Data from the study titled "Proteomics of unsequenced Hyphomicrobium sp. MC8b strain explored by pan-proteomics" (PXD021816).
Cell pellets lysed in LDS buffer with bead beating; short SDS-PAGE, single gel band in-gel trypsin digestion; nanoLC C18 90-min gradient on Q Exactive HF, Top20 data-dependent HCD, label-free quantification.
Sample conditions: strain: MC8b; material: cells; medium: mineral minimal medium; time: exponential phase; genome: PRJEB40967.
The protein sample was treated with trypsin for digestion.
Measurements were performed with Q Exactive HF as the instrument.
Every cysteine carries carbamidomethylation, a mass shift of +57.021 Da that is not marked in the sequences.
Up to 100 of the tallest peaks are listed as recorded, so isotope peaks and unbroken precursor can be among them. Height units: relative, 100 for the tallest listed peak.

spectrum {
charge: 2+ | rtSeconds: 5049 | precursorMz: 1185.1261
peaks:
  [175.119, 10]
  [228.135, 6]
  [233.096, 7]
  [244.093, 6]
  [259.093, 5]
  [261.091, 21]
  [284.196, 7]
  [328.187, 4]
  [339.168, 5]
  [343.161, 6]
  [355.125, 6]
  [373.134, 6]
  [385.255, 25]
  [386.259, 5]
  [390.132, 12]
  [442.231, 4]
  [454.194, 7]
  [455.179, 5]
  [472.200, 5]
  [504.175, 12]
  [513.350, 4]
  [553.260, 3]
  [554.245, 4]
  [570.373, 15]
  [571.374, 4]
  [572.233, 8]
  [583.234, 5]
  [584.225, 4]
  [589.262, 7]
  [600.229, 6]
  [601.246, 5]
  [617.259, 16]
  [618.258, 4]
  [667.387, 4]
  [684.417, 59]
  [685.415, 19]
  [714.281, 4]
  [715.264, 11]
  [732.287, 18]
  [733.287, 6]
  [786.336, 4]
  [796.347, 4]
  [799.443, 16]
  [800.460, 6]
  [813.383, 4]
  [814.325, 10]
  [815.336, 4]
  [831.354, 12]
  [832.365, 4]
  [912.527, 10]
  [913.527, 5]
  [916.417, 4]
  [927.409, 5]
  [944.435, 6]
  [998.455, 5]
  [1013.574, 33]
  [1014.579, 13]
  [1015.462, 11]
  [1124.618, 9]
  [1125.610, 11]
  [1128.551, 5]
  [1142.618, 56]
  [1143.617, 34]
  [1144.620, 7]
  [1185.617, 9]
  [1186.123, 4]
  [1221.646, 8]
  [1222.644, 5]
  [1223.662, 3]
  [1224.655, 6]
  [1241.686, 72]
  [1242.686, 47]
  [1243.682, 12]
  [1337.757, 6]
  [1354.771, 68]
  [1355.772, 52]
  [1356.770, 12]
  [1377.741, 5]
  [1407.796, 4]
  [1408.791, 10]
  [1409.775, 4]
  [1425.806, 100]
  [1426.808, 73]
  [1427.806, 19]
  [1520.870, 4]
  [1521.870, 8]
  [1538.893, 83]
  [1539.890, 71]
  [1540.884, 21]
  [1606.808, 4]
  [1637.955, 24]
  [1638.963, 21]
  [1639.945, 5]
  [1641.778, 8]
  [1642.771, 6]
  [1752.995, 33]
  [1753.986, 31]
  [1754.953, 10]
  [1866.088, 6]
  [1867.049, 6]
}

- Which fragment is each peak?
  175.119 -> y1 +R, 385.255 -> y3 +PI, 513.350 -> y4 +K, 570.373 -> y5 +G, 684.417 -> y6 +N, 799.443 -> y7 +D, 912.527 -> y8 +I, 1013.574 -> y9 +T, 1142.618 -> y10 +E, 1241.686 -> y11 +V, 1354.771 -> y12 +L, 1425.806 -> y13 +A, 1538.893 -> y14 +L, 1637.955 -> y15 +V, 1752.995 -> y16 +D, 1866.088 -> y17 +L, 261.091 -> b2 +ME, 390.132 -> b3 +E, 504.175 -> b4 +N, 617.259 -> b5 +L, 732.287 -> b6 +D, 831.354 -> b7 +V, 944.435 -> b8 +L, 1128.551 -> b10 +AL, 667.387 -> y6-NH3, 1124.618 -> y10-H2O, 1223.662 -> y11-H2O, 1224.655 -> y11-NH3, 1337.757 -> y12-NH3, 1407.796 -> y13-H2O, 1408.791 -> y13-NH3, 1520.870 -> y14-H2O, 1521.870 -> y14-NH3, 600.229 -> b5-NH3, 714.281 -> b6-H2O, 715.264 -> b6-NH3, 814.325 -> b7-NH3, 927.409 -> b8-NH3, 998.455 -> b9-NH3, 233.096 -> a2, 589.262 -> a5, 228.135 -> NL internal, 244.093 -> EN internal, 259.093 -> EE internal, 284.196 -> VLA internal, 328.187 -> LDV internal, 343.161 -> NLD internal, 355.125 -> EEN-H2O internal, 373.134 -> EEN internal, 442.231 -> NLDV internal, 386.259 -> y3 isotope, 571.374 -> y5 isotope, 618.258 -> b5 isotope, 685.415 -> y6 isotope, 733.287 -> b6 isotope, 832.365 -> b7 isotope, 913.527 -> y8 isotope, 1014.579 -> y9 isotope, 1143.617 -> y10 isotope, 1144.620 -> y10 2nd isotope, 1242.686 -> y11 isotope, 1243.682 -> y11 2nd isotope, 1355.772 -> y12 isotope, 1356.770 -> y12 2nd isotope, 1426.808 -> y13 isotope, 1427.806 -> y13 2nd isotope, 1539.890 -> y14 isotope, 1540.884 -> y14 2nd isotope, 1638.963 -> y15 isotope, 1753.986 -> y16 isotope

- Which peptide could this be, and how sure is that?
  MEENLDVLALVETIDNGKPIR (prob. 99%)

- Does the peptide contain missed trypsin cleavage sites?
  No.

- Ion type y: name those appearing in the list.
  y1, y3, y4, y5, y6, y7, y8, y9, y10, y11, y12, y13, y14, y15, y16 and y17.

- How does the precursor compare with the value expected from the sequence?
  The mass error is +2.9 ppm, as the calculated m/z is 1185.1227.

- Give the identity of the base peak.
  The identity of the m/z 1425.806 peak is y13: the last 13 residues (ALVETIDNGKPIR), charge 1+.